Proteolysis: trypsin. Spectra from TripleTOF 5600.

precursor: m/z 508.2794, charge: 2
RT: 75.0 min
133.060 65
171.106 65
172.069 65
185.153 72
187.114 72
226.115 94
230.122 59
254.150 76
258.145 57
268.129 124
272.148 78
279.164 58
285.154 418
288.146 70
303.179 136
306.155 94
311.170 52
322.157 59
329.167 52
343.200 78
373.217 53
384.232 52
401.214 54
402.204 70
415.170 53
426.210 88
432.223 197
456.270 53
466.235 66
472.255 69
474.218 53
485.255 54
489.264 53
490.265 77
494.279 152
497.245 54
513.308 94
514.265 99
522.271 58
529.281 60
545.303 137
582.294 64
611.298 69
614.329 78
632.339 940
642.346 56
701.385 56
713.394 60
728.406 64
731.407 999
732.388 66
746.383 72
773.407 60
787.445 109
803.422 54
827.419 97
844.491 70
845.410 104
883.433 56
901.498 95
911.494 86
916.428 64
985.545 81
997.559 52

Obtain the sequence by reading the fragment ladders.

The neutral mass is 1014.544 Da for the 2+ precursor at m/z 508.2794.

y series, reading in from the C-terminus, initial value water plus a proton (19.018):
y 303.179: +284.161 = a gap that may be Q + R (this step gives no order)
y 432.223: +129.044 = E
y 545.303: +113.080 = L/I
y 632.339: +87.036 = S
y 731.407: +99.068 = V
y 844.491: +113.084 = L/I
y 901.498: +57.007 = G
Going from the last y ion to the whole peptide (MH+): 114.05 = N

b series read N-terminus first; origin at a proton (1.007):
b2 172.069: +171.062 = a gap that may be G + N (this step gives no order)
b3 285.154: +113.085 = L/I
b 713.394: +428.240 = unidentified residues
From the last b ion up to MH+ less water: 284.15 = a gap that may be F + H, or Q + R (this step gives no order)

Putting the steps together: NGLVSLE{284.161}. This is not a full sequence. Read L as L or I.

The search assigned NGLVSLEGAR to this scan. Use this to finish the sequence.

- GAR: calculated 284.160, observed 284.161
Its calculated mass is 1014.546 Da, and the precursor gives 1014.544.

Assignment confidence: high, 99%
Assignments: 731.407 -> y7, 632.339 -> y6, 285.154 -> b3, 432.223 -> y4, 545.303 -> y5, 303.179 -> y3, 268.129 -> b3-NH3, 901.498 -> y9, 614.329 -> y6-H2O, 844.491 -> y8, 172.069 -> b2, 713.394 -> b7